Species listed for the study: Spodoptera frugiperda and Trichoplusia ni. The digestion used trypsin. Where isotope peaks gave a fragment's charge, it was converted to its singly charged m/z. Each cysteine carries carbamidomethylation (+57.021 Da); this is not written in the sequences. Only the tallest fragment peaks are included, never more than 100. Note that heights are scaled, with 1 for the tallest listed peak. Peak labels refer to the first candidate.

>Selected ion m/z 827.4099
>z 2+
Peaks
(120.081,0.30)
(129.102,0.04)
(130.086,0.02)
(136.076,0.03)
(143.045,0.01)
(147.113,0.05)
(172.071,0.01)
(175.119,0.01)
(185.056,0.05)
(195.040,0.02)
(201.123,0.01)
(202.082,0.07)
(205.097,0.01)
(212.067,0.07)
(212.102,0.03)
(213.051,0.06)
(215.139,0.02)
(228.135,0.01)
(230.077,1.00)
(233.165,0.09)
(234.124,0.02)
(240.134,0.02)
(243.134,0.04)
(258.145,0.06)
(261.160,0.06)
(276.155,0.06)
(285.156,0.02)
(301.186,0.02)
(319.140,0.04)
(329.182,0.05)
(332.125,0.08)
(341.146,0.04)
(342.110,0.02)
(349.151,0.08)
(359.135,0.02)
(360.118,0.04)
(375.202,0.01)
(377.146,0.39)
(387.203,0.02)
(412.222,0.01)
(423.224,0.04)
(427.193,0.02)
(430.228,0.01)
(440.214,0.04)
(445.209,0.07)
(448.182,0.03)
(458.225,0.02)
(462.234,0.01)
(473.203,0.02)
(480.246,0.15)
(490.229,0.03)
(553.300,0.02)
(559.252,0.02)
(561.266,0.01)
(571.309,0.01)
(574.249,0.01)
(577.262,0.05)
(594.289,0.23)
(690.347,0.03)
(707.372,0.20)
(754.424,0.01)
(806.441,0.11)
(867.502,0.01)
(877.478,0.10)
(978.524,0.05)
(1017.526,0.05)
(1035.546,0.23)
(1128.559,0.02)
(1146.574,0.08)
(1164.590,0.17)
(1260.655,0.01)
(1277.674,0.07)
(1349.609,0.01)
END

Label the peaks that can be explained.
* 147.113 = y1 +K
* 276.155 = y2 +E
* 423.224 = y3 +F
* 480.246 = y4 +G
* 594.289 = y5 +N
* 707.372 = y6 +I
* 806.441 = y7 +V
* 877.478 = y8 +A
* 978.524 = y9 +T
* 1035.546 = y10 +G
* 1164.590 = y11 +E
* 1277.674 = y12 +L
* 230.077 = b2 +DN
* 377.146 = b3 +F
* 490.229 = b4 +L
* 129.102 = y1-H2O
* 130.086 = y1-NH3
* 258.145 = y2-H2O
* 462.234 = y4-H2O
* 577.262 = y5-NH3
* 690.347 = y6-NH3
* 1146.574 = y11-H2O
* 1260.655 = y12-NH3
* 212.067 = b2-H2O
* 213.051 = b2-NH3
* 359.135 = b3-H2O
* 360.118 = b3-NH3
* 473.203 = b4-NH3
* 202.082 = a2
* 349.151 = a3
* 172.071 = internal-NG
* 205.097 = internal-GF
* 215.139 = internal-LE-CO
* 228.135 = internal-IN
* 233.165 = internal-FL-CO
* 243.134 = internal-LE
* 261.160 = internal-FL
* 285.156 = internal-ING
* 319.140 = internal-NGF
* 329.182 = internal-GTAV
* 375.202 = internal-NFL
* 448.182 = internal-NGFE
* 120.081 = F immonium

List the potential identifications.
#1 DNFLEGTAVINGFEK: 99%

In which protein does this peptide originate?
Protein DIS3 homolog (LOC118268200, A0A9R0EA90, Spodoptera frugiperda), residues 254 to 268; number of other genes with the same peptide: 1.

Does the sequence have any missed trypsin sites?
There are none.